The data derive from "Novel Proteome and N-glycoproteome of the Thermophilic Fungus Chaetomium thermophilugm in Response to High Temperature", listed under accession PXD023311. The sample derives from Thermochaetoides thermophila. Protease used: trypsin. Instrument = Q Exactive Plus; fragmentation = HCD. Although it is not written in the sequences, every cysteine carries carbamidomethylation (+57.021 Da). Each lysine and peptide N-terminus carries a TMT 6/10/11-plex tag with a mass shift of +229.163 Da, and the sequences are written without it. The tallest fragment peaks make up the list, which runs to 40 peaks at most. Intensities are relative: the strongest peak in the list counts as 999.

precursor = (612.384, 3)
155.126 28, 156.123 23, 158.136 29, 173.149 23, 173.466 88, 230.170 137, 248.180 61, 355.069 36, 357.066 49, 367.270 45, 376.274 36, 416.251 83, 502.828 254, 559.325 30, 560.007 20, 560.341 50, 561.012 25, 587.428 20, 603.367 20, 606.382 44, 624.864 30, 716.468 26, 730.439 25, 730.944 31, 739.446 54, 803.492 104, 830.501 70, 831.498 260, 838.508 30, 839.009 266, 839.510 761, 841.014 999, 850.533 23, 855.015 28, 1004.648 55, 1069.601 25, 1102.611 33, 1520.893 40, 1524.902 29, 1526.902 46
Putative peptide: KEDAAEKK
Conf.: near certain, 99%
Could also be: none in contention
Chemical formula: C70[13C]16H147N15[15N]4O23; Intensity explained: 28%; Cleavages seen: 5 of 7; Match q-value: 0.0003; Protein match: threonine--tRNA ligase (CTHT_0048800, G0SB41); Observed mass: 1834.130 Da; Residues whose order the peaks leave open: A4-E6
Annotated peaks:
376.274	y1
367.270	y2(2+)
1004.648	y5
502.828	y5(2+)
560.341	y6(2+)
624.864	y7(2+)
587.428	b1
716.468	b2
831.498	b3
416.251	b3(2+)
1102.611	b6
730.439	b7(2+)
606.382	p-H2O(3+)
230.170	cleaved tag
730.944	b7(2+) 13C